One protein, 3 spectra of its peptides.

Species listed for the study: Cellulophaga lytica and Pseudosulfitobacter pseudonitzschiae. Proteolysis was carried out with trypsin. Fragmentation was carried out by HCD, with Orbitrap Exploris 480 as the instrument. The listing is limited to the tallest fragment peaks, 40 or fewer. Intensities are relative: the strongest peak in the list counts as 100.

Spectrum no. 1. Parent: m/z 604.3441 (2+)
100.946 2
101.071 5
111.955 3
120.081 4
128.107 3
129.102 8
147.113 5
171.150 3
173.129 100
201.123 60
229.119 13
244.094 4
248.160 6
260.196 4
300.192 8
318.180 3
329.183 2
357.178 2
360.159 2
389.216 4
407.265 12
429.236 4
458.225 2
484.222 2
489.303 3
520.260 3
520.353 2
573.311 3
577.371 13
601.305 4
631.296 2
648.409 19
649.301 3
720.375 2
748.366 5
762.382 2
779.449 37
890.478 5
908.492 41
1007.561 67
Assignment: TVVEMAGLFIK 99%
Explained peaks:
100.946 2 unassigned
101.071 5 unassigned
111.955 3 unassigned
120.081 4 imm. F
128.107 3 unassigned
129.102 8 y1-H2O
147.113 5 y1
171.150 3 unassigned
173.129 100 a2
201.123 60 b2
229.119 13 internal VE
244.094 4 unassigned
248.160 6 unassigned
260.196 4 y2
300.192 8 b3
318.180 3 internal GLF
329.183 2 unassigned
357.178 2 unassigned
360.159 2 internal VEM
389.216 4 internal AGLF
407.265 12 y3
429.236 4 b4
458.225 2 unassigned
484.222 2 unassigned
489.303 3 unassigned
520.260 3 unassigned
520.353 2 y4
573.311 3 unassigned
577.371 13 y5
601.305 4 unassigned
631.296 2 unassigned
648.409 19 y6
649.301 3 unassigned
720.375 2 unassigned
748.366 5 unassigned
762.382 2 unassigned
779.449 37 y7
890.478 5 y8-H2O
908.492 41 y8
1007.561 67 y9

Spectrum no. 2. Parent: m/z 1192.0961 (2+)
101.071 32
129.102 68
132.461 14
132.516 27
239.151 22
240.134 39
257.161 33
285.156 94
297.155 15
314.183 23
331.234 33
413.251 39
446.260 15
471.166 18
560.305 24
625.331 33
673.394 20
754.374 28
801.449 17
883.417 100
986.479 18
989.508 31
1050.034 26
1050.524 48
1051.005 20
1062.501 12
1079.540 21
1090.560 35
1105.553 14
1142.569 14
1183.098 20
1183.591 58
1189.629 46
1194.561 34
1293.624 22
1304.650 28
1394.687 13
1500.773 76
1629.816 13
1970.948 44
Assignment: VGQKPDEEPVDVTGMQLNDAIK 99%
Explained peaks:
101.071 32 imm. Q
129.102 68 a2
132.461 14 unassigned
132.516 27 unassigned
239.151 22 unassigned
240.134 39 unassigned
257.161 33 a3
285.156 94 b3
297.155 15 unassigned
314.183 23 internal GQK
331.234 33 y3
413.251 39 b4
446.260 15 y4
471.166 18 unassigned
560.305 24 y5
625.331 33 b6
673.394 20 y6
754.374 28 b7
801.449 17 y7
883.417 100 b8
986.479 18 unassigned
989.508 31 y9
1050.034 26 unassigned
1050.524 48 unassigned
1051.005 20 unassigned
1062.501 12 b20(2+)
1079.540 21 b10
1090.560 35 y10
1105.553 14 unassigned
1142.569 14 y21(2+)
1183.098 20 p-H2O(2+)
1183.591 58 p-NH3(2+)
1189.629 46 y11
1194.561 34 b11
1293.624 22 b12
1304.650 28 y12
1394.687 13 b13
1500.773 76 y14
1629.816 13 y15
1970.948 44 y18

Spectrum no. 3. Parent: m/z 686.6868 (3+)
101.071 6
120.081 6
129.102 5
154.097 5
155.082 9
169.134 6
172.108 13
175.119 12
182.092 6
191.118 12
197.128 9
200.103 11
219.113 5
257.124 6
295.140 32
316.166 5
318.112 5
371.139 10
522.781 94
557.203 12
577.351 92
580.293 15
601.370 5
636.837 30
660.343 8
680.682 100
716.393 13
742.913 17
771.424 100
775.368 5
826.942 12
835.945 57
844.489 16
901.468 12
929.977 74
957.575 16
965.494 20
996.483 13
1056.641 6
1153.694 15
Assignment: QAGMEGLVLDLRDNGGGSLR 99%
Explained peaks:
101.071 6 a1
120.081 6 unassigned
129.102 5 unassigned
154.097 5 unassigned
155.082 9 unassigned
169.134 6 unassigned
172.108 13 a2
175.119 12 y1
182.092 6 b2-H2O
191.118 12 unassigned
197.128 9 unassigned
200.103 11 b2
219.113 5 unassigned
257.124 6 b3
295.140 32 unassigned
316.166 5 unassigned
318.112 5 internal GME
371.139 10 b4-NH3
522.781 94 y10(2+)
557.203 12 b6-NH3
577.351 92 unassigned
580.293 15 y11(2+)
601.370 5 unassigned
636.837 30 y12(2+)
660.343 8 y7
680.682 100 p-H2O(3+)
716.393 13 unassigned
742.913 17 y14(2+)
771.424 100 y15(2+)
775.368 5 y8
826.942 12 y16-H2O(2+)
835.945 57 y16(2+)
844.489 16 unassigned
901.468 12 y17(2+)
929.977 74 y18(2+)
957.575 16 unassigned
965.494 20 y19(2+)
996.483 13 b10-H2O
1056.641 6 unassigned
1153.694 15 unassigned
Probable second peptide in the scan: AFPVLKDLVVDR/2 at m/z 686.41, with b2 219.113, b3 316.166, y5 601.370, y6 716.393, y7 844.489, y8 957.575, y9 1056.641, y10 1153.694

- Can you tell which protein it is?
  Carboxyl-terminal protease (Celly_0783, F0RCD8, Cellulophaga lytica).

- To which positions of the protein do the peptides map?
  VGQKPDEEPVDVTGMQLNDAIK (291-312), QAGMEGLVLDLRDNGGGSLR (395-414), TVVEMAGLFIK (415-425).

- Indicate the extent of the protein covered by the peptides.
  53 of 708 residues; coverage 7%.